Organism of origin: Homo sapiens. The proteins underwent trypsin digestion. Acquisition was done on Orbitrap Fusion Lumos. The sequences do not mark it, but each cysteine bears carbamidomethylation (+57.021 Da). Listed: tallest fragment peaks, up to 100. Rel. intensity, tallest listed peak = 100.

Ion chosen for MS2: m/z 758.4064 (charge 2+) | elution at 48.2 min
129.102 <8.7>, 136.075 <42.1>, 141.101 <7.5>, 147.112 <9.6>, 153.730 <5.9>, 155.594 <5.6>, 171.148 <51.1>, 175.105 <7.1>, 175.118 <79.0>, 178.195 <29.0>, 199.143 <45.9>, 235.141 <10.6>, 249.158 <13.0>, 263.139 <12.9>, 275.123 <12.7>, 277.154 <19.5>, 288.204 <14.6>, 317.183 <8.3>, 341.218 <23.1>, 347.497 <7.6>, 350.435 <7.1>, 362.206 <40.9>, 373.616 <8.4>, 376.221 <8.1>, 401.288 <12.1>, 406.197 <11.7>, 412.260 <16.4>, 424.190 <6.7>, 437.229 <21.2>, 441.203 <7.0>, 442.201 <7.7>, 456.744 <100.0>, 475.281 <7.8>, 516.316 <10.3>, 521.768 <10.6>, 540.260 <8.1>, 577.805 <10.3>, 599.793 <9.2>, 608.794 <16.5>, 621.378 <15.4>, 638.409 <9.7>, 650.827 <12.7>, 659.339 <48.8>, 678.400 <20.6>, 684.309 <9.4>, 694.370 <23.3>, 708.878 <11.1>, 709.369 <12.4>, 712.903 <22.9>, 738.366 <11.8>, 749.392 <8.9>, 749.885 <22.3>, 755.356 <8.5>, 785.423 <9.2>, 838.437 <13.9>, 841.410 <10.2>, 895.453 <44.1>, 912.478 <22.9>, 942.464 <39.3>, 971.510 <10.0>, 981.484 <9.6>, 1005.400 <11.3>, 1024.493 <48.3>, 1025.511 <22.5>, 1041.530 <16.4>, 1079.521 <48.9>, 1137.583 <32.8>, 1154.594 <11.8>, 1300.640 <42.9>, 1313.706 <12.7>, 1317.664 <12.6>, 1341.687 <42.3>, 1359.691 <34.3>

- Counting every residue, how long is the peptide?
  Residues: 13.

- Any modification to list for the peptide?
  No, there is none to report.

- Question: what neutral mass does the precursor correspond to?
  1514.798 Da, i.e. (m/z − 1.00728) × 2.

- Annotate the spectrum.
  y1 +R 175.12
y5 638.41
y8 +GCG 912.48
y8++ 456.74
y9 +E 1041.53
y10 +L 1154.59
y10++ 577.81
y11 +Y 1317.66
y11++ 659.34
y12++ +V 708.88
b2 +VV 199.14
b3 +Y 362.21
b4 +L 475.28
b12 1341.69
y5-NH3 621.38
y6-NH3 678.40
y7-NH3 838.44
y8-NH3 895.45
y9-NH3 1024.49
y10-NH3 1137.58
y11-NH3 1300.64
y11-NH3++ 650.83
a2 171.15
parent-H2O++ 749.39
parent-NH3++ 749.89
int VY-CO 235.14
int YL-CO 249.16
int VY 263.14
int YL 277.15
int VYL 376.22
int YLE 406.20
imm Y 136.08

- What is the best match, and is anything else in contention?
  #1 VVYLEGCGPPLRR	firm